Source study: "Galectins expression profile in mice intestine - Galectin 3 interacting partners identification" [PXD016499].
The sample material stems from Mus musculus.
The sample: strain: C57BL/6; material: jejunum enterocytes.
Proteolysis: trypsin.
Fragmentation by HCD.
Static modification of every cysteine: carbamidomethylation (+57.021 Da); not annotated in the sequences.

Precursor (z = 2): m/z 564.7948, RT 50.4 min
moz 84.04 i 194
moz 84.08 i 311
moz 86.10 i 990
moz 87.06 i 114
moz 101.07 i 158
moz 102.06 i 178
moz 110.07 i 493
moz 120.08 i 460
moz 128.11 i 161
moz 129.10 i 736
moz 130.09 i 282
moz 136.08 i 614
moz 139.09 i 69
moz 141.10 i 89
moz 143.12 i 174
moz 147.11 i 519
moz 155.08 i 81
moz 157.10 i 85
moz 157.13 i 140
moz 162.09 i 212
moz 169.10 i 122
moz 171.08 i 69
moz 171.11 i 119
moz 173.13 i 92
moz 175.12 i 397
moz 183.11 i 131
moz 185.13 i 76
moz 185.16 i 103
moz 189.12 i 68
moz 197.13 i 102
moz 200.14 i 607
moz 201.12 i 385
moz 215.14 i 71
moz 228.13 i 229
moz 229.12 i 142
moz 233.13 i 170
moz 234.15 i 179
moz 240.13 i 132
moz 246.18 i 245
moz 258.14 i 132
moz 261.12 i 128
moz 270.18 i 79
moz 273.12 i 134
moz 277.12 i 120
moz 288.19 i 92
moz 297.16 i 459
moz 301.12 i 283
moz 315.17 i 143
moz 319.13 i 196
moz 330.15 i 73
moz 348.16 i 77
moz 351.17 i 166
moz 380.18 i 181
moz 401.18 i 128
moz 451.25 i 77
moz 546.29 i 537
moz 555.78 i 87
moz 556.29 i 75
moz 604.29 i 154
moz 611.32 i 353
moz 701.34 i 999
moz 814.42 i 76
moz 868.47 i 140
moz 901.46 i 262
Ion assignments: no ion series assigned
Interpretation: not identified
Neutral mass: 1127.575 Da